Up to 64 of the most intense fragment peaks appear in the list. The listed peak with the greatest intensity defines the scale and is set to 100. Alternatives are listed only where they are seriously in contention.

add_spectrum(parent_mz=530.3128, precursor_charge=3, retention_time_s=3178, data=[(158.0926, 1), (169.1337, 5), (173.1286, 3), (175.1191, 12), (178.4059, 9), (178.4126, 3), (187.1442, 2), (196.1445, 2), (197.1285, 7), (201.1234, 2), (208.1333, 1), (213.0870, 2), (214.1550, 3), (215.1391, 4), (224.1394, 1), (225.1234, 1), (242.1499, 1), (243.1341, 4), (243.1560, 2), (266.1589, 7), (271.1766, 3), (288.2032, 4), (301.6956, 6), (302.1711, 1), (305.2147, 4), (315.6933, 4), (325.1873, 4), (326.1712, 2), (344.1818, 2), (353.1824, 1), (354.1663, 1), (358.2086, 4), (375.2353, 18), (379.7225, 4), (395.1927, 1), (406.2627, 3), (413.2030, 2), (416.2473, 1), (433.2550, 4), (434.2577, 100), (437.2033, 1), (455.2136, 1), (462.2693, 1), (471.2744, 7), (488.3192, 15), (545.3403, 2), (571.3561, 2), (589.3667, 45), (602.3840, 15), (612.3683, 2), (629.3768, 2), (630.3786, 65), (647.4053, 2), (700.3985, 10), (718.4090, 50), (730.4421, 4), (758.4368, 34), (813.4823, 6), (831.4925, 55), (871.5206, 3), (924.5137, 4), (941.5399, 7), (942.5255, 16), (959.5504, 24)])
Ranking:
1. [TMTpro]-EPVQLETLSIR (confidence 99%)
Modifications: a TMTpro tag on the N-terminus
Calculated monoisotopic mass: 1587.9157 Da
Intensity explained: 89%
Cleavages seen: 9 of 10
Source protein: Small nuclear ribonucleoprotein Sm D1 (SNRPD1, P62314)
Species: Homo sapiens
Measured neutral mass: 1587.917 Da
Residues whose order the peaks leave open: P2-V3
Fragment ions: y1 175.12, y2 288.20, y3 375.24, y4 488.32, y5 589.37, y6 718.41, y7 831.49, y7 2+ 416.25, y8 959.55, b1 434.26, b3 630.38, b4 758.44, b5 871.52, y1-NH3 158.09, y2-NH3 271.18, y3-NH3 358.21, y5-H2O 571.36, y6-H2O 700.40, y7-H2O 813.48, y8-H2O 941.54, y8-NH3 942.53, y8-H2O 2+ 471.27, b3-H2O 612.37, a1 406.26, a3 602.38, a4 730.44, internal PV-CO 169.13, internal LS-CO 173.13, internal TL-CO 187.14, internal PV 197.13, internal LS 201.12, internal QL-CO 214.16, internal TL 215.14, internal LE-H2O 225.12, internal QL 242.15, internal LE 243.13, internal TLS 302.17, internal PVQ 325.19, internal LET-H2O 326.17, internal LET 344.18, tag ion 305.21

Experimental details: The analysed material came from Homo sapiens. The study asks whether O-acetyl-ADP-ribose, a byproduct of sirtuin deacetylation, and related metabolites bind proteins. HCT116 cell lysates were treated with water or each metabolite, heated over a temperature gradient, and the soluble proteome was quantified in one TMTpro multiplex using a proteome integral solubility (PISA) assay. The runs are basic reversed-phase fractions of that single multiplex. The sample: strain: HCT116; material: cell lysate; extract: soluble fraction after 48-58 °C heat gradient; multiplexed treatments: water control, O-acetyl-ADP-ribose, ADP-ribose, nicotinamide, NAD, AMP (1 mM each). Proteolysis was carried out with trypsin. Acquisition details: instrument Orbitrap Fusion Lumos, fragmentation HCD.